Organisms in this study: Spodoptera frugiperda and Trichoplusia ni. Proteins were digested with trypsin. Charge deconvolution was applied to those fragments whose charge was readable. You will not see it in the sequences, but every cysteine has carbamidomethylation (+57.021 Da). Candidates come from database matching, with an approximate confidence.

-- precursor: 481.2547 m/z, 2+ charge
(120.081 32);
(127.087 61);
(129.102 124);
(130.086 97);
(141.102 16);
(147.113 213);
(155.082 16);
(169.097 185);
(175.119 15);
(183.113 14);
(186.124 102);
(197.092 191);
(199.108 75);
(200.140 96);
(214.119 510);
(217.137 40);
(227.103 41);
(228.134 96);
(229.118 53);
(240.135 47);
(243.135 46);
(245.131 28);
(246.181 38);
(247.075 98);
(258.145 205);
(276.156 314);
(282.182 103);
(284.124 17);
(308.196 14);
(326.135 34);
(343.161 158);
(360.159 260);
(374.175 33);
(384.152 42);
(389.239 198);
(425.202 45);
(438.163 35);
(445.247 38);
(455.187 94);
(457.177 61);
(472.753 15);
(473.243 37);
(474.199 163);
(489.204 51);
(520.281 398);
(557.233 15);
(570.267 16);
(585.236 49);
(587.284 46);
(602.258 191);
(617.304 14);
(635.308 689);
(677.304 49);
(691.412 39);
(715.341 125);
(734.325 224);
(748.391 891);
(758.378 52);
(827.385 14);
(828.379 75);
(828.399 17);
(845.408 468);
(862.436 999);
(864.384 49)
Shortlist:
#1 VNIDMIEK | 99%
Formula: C41H72N10O14S | Monoisotopic mass: 960.4950 Da | Precursor mass error: -0.2 ppm | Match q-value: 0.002 | Protein: V-type proton ATPase subunit C (LOC113503154, A0A7E5WKY2) | Species: Trichoplusia ni | Observed mass: 960.495 Da
Peak labels: {"y1-18": 129.10, "y1-17": 130.09, "y1": 147.11, "a2": 186.12, "b2-17": 197.09, "int(NI-28)": 200.14, "b2": 214.12, "int(MI-28)": 217.14, "int(NI)": 228.13, "int(ID)": 229.12, "int(IE)": 243.14, "int(MI)": 245.13, "int(DM)": 247.08, "y2-18": 258.15, "y2": 276.16, "int(NID)": 343.16, "int(IDM)": 360.16, "int(MIE)": 374.18, "y3": 389.24, "b4-17": 425.20, "int(IDMI)": 473.24, "int(NIDM)": 474.20, "int(DMIE)": 489.20, "y4": 520.28, "y5": 635.31, "y6": 748.39, "y7-17": 845.41, "y7": 862.44}